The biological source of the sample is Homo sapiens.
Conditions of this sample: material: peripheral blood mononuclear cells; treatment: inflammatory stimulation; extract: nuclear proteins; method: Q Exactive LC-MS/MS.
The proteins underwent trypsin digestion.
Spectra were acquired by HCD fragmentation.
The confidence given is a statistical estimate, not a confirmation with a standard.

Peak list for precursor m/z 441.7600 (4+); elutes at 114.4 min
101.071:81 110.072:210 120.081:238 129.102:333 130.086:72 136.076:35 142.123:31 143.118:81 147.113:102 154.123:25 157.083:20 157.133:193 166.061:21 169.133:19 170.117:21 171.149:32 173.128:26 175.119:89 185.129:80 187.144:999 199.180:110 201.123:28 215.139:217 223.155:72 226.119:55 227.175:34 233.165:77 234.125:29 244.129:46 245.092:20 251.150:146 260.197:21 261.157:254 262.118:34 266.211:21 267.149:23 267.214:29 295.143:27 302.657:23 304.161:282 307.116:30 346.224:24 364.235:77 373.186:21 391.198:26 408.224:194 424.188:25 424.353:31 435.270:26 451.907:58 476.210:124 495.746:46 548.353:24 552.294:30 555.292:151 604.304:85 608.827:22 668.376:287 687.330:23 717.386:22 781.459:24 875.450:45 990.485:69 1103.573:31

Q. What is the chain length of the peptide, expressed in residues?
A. Residue count: 16.

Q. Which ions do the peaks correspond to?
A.
mz,ion
175.119,y1 +R
304.161,y2 +E
476.210,y4 +GD
604.304,y5 +K
302.657,y5^2
717.386,y6 +I
875.450,y8 +GT
990.485,y9 +N(+0.98)
495.746,y9^2
1103.573,y10 +I
552.294,y10^2
608.827,y11^2 +L
451.907,y12^3 +H
185.129,b2 +LA
548.353,b5 +ILH
157.133,a2
364.235,ILH internal
435.270,AILH internal
110.072,immonium H

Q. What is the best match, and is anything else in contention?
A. LAILHLIN(+0.98)GTIKGDER
Confidence: 0.90

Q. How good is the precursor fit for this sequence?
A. The calculated m/z equals 441.7558; accordingly, the error equals +9.5 ppm.

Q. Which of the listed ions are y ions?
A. y1, y2, y4, y5, y6, y8, y9, y10, y11 and y12.

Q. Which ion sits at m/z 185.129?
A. Peak at m/z 185.129, assigned b2: the first 2 residues (LA), charge 1+.